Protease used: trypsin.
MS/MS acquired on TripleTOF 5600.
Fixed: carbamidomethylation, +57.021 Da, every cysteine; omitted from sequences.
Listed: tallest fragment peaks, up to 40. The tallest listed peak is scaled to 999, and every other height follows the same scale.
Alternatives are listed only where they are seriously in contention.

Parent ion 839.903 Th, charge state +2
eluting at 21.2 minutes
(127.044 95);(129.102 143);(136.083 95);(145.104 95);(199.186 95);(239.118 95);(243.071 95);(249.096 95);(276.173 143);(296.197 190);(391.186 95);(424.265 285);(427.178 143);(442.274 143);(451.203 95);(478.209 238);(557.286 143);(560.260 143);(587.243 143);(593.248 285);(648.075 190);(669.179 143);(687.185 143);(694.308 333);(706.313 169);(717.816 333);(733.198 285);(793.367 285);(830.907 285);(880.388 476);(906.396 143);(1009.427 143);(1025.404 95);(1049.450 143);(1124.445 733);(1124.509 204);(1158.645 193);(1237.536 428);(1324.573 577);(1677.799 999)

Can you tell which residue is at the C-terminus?
Lysine (K).

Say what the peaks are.
| m/z | ion |
|---|---|
| 391.186 | y3 +DEK |
| 478.209 | y4 +S |
| 593.248 | y5 +D |
| 793.367 | y7 +VT |
| 880.388 | y8 +S |
| 1009.427 | y9 +E |
| 1124.445 | y10 +D |
| 1237.536 | y11 +L |
| 1324.573 | y12 +S |
| 442.274 | b4 |
| 129.102 | y1-H2O |
| 717.816 | y13-H2O++ |
| 830.907 | precursor-H2O++ |

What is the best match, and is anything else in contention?
ILQSLDESVTDSDEK 99%

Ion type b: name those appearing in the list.
b4.

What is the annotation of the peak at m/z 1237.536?
For m/z 1237.536, the assignment is y11: the last 11 residues (LDESVTDSDEK), charge 1+.

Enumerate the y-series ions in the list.
y3, y4, y5, y7, y8, y9, y10, y11 and y12.

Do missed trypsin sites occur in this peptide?
No missed cleavages.